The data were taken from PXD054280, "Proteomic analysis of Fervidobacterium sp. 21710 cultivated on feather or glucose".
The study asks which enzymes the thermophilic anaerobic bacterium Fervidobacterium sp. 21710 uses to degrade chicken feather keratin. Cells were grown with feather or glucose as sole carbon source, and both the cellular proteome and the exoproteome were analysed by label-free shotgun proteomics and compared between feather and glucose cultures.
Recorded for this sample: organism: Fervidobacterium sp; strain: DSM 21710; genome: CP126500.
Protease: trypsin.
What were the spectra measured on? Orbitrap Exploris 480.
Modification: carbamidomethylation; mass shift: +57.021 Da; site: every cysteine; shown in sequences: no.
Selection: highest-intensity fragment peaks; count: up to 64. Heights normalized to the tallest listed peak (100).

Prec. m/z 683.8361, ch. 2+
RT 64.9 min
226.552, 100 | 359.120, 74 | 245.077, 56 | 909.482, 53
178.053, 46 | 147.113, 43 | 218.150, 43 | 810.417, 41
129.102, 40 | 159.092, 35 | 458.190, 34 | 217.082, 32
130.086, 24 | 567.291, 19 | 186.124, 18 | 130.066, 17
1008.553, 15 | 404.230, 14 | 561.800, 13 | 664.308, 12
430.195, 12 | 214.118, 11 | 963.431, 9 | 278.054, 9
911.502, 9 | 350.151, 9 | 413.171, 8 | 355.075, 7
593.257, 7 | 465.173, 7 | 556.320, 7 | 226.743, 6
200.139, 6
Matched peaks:
147.113: y1 +K
218.150: y2 +A
404.230: y3 +W
567.291: y4 +Y
810.417: y6 +KD
909.482: y7 +V
1008.553: y8 +V
561.800: y9²⁺ +N
245.077: b2 +DE
359.120: b3 +N
458.190: b4 +V
963.431: b8
129.102: y1-H2O
130.086: y1-NH3
200.139: y2-H2O
664.308: y5-H2O
217.082: a2
430.195: a4
186.124: internal NV-CO
214.118: internal NV
350.151: internal YW
159.092: W immonium
Ranking:
* DENVVKDYWAK (99%)
Modified residues: none
Formula: C62H91N15O20
Error: +0.9 ppm
Explained intensity: 73%
Cleavages seen: 8 of 10
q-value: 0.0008
Stretches of unproven order: D1-E2, K6-D7